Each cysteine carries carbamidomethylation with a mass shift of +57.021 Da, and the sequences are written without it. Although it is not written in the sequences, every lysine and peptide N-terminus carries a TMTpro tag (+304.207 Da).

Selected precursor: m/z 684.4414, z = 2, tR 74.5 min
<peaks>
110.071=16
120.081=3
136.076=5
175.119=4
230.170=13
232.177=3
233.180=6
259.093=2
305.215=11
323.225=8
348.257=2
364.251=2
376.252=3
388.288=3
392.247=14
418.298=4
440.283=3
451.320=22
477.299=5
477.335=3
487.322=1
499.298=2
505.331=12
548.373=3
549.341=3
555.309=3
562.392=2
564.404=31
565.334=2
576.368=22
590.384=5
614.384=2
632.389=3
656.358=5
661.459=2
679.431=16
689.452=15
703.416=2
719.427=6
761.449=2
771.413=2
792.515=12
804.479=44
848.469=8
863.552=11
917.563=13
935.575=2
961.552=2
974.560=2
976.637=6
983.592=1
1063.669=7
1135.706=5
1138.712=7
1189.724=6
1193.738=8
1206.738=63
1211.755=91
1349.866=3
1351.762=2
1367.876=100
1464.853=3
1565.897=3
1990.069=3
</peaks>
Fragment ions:
451.32: y1 +K
564.40: y2 +L
679.43: y3 +D
792.52: y4 +L
863.55: y5 +A
976.64: y6 +L
392.25: b1 +S
505.33: b2 +L
576.37: b3 +A
689.45: b4 +L
804.48: b5 +D
917.56: b6 +L
487.32: b2-H2O
364.25: a1
477.34: a2
548.37: a3
661.46: a4
1367.88: precursor
305.22: cleaved tag
Match: SLALDLK (high, 99%)
PTMs: only the fixed ones
Elemental formula: C50[13C]14H112N10[15N]4O17
Theoretical neutral mass: 1366.8681 Da
Intensity explained: 51%
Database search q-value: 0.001
Measured neutral mass: 1366.868 Da

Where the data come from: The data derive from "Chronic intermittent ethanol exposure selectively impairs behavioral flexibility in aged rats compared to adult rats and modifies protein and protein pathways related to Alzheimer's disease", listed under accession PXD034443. Sample species: Rattus norvegicus. Sample details: material: hippocampus; time: young adult (8 weeks old at start); tmt mix: ethanol gavage and water gavage rats; fraction: 11. Digestion protease: trypsin. The data come from Q Exactive HF.